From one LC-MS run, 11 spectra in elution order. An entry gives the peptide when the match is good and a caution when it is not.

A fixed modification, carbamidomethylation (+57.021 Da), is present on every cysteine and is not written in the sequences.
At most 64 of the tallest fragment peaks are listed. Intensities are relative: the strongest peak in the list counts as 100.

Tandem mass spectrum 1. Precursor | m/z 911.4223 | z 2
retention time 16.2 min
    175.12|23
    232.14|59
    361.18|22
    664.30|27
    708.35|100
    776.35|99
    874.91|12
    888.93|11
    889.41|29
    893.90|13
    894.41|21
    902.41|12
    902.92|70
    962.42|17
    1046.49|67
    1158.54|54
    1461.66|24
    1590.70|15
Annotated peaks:
175.12 y_1 +R
232.14 y_2 +G
361.18 y_3 +E
776.35 y_7
962.42 y_9 +AD
1158.54 y_11 +PV
708.35 y_13 2+ +TR
664.30 b_6
1046.49 b_10
1461.66 b_14
1590.70 b_15 +E
902.41 p-H2O 2+
Proposed sequence: GYGETRPVADNATEEGR, probable
Chemical formula: C74H116N24O30
Error: +0.6 ppm
Explained intensity: 77%
Cleavages seen: 7 of 16
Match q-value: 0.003

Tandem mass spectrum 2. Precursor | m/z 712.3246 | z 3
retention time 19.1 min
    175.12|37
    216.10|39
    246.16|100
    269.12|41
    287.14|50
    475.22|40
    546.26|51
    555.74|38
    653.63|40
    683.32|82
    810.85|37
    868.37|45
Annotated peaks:
175.12 y_1 +R
246.16 y_2 +A
475.22 y_4 +ND
546.26 y_5 +A
683.32 y_6 +H
810.85 y_14 2+
287.14 b_3 +ASQ
269.12 b_3-H2O
216.10 SQ internal
Proposed sequence: ASQINGCAYCVNLHANDAR as its M+1 isotope, probable
Chemical formula: C86H136N30O30S2
Explained intensity: 79%
Cleavages seen: 7 of 18
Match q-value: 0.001

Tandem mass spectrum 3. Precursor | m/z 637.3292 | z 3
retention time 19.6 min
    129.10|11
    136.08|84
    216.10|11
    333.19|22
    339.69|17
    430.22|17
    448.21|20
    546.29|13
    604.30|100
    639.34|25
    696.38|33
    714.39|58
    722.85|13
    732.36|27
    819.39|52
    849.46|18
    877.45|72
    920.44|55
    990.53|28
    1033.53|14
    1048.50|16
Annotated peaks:
333.19 y_3 +GTR
448.21 y_4 +D
604.30 y_6 +GV
732.36 y_7 +Q
819.39 y_8 +S
920.44 y_9 +T
1033.53 y_10 +L
714.39 b_7
877.45 b_8 +Y
990.53 b_9 +L
546.29 b_10 2+ +T
216.10 y_4-NH3 2+
696.38 b_7-H2O
430.22 b_8-H2O 2+
849.46 a_8
136.08 imm. Y
Proposed sequence: RAQAVSTYLTSQGVDGTR, possible; RAQAVSTYLTSQGVDASR, possible

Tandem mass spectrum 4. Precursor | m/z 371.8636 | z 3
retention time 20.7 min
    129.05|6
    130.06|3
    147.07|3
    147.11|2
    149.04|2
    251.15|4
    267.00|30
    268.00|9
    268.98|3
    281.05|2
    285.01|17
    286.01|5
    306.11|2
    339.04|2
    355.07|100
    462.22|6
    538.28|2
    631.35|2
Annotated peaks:
147.11 y_1 +K
462.22 y_4 +DEA
251.15 b_2 +LH
538.28 b_4 +WT
Proposed sequence: LHWTIDEAK as its M+1 isotope, probable
Chemical formula: C51H77N13O15
Explained intensity: 7%
Cleavages seen: 4 of 8
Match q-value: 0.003

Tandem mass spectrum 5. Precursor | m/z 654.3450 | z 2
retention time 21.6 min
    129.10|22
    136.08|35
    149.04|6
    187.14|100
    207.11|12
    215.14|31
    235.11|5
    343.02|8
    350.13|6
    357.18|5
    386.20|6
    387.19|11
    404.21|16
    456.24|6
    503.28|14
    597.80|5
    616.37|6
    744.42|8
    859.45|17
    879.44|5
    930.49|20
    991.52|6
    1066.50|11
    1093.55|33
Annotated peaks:
404.21 y_3 +QQ[Deamidated]K
503.28 y_4 +V
616.37 y_5 +L
744.42 y_6 +Q
859.45 y_7 +D
930.49 y_8 +A
1093.55 y_9 +Y
215.14 b_2 +TL
129.10 y_1-H2O
386.20 y_3-H2O
387.19 y_3-NH3
187.14 a_2
207.11 YA-CO internal
235.11 YA internal
350.13 YAD internal
357.18 DQL internal
456.24 DQLV internal
136.08 imm. Y
Proposed sequence: TLYADQLVQQ[Deamidated]K, likely; TLYADQLVQ[Deamidated]QK, unlikely

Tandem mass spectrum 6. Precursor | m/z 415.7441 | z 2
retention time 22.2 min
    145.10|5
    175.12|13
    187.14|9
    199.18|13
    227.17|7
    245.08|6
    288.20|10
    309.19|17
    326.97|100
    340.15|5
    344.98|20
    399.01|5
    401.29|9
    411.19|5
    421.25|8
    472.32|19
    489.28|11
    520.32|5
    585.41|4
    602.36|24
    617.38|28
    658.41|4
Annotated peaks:
175.12 y_1 +R
288.20 y_2 +L
401.29 y_3 +I
472.32 y_4 +A
585.41 y_5 +I
245.08 b_2 +ED
340.15 b_3-H2O
411.19 b_4-H2O
Proposed sequence: EDIAILR as its M+1 isotope, confident
Chemical formula: C36H64N10O12
Explained intensity: 22%
Cleavages seen: 5 of 6
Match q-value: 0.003

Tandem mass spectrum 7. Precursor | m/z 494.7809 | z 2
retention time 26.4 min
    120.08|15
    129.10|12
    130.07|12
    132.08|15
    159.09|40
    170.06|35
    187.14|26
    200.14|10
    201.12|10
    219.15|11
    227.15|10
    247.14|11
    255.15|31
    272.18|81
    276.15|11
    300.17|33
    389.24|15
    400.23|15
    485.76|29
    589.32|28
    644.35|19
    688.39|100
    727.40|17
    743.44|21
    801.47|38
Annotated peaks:
276.15 y_2 +EK
389.24 y_3 +L
589.32 y_5 +AE
688.39 y_6 +V
801.47 y_7 +L
300.17 b_2 +WL
129.10 y_1-H2O
272.18 a_2
485.76 p-NH3 2+
159.09 imm. W
Proposed sequence: WLVAELEK as its M+1 isotope, confident
Chemical formula: C47H74N10O13
Explained intensity: 60%
Cleavages seen: 5 of 7
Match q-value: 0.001

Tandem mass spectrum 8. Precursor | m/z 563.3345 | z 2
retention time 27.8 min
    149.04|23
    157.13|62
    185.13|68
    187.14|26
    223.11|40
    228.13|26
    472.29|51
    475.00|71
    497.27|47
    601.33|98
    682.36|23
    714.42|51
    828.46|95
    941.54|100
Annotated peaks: no ion series assigned
Proposed sequence: unknown

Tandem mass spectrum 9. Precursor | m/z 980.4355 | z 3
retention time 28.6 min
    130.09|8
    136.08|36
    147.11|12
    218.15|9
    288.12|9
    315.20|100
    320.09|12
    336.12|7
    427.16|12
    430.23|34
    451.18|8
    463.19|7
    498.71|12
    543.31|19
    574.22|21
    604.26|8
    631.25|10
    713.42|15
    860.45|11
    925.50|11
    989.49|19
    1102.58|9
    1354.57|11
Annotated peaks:
147.11 y_1 +K
218.15 y_2 +A
315.20 y_3 +P
430.23 y_4 +D
543.31 y_5 +L
713.42 y_7 +GI
860.45 y_8 +M[Oxidation]
989.49 y_9 +E
1102.58 y_10 +I
130.09 y_1-NH3
925.50 y_9-CH4SO
427.16 b_5-NH3
288.12 TGE internal
336.12 YGD internal
451.18 TGEY internal
136.08 imm. Y
Proposed sequence: QGSGNYGYNAATGEYGDMIEM[Oxidation]GILDPAK as its M+1 isotope, probable
Chemical formula: C125H188N32O46S2
Explained intensity: 80%
Cleavages seen: 9 of 27
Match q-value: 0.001

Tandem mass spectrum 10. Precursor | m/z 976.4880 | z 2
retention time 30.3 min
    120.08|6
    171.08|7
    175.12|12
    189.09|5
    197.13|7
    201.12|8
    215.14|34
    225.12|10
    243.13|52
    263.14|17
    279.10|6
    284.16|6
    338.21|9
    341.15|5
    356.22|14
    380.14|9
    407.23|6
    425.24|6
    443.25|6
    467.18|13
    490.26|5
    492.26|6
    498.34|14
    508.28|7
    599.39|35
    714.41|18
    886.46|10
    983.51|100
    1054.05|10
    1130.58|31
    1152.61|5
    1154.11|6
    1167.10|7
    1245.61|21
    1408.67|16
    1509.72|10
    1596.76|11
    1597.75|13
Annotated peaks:
498.34 y_4
599.39 y_5 +T
714.41 y_6 +D
886.46 y_8 +GD
983.51 y_9 +P
492.26 y_9 2+
1130.58 y_10 +F
1245.61 y_11 +D
1408.67 y_12 +Y
1509.72 y_13 +T
1596.76 y_14 +S
243.13 b_2 +EL
356.22 b_3 +L
443.25 b_4 +S
225.12 b_2-H2O
338.21 b_3-H2O
425.24 b_4-H2O
215.14 a_2
171.08 ST-H2O internal
189.09 ST internal
197.13 PV internal
201.12 LS internal
279.10 YD internal
380.14 TYD internal
467.18 STYD internal
120.08 imm. F
1597.75 y_14 13C
Proposed sequence: ELLSTYDFPGDDTPVIR[Methyl], unlikely; ELLSTYDFPGDD[Methyl]TPVIR, unlikely

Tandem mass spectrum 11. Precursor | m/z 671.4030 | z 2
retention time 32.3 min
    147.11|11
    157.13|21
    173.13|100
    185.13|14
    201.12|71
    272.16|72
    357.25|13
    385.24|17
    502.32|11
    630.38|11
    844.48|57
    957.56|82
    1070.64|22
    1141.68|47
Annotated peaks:
147.11 y_1 +K
502.32 y_4 +EIL
630.38 y_5 +Q
844.48 y_7 +N[Deamidated]V
957.56 y_8 +L
1070.64 y_9 +I
1141.68 y_10 +A
201.12 b_2 +SI
272.16 b_3 +A
385.24 b_4 +I
173.13 a_2
357.25 a_4
157.13 IA-CO internal
185.13 IA internal
Proposed sequence: SIAILN[Deamidated]VQEILK, probable; SIAILNVQ[Deamidated]EILK, unlikely
Chemical formula: C61H108N14O19
Error: -0.1 ppm
Explained intensity: 100%
Cleavages seen: 7 of 11
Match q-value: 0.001

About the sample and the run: Sample conditions: material: biological traces on historical clothing; extract: SDS-PAGE single band, trypsin digest. The protein sample was treated with trypsin for digestion. Run on Orbitrap Astral.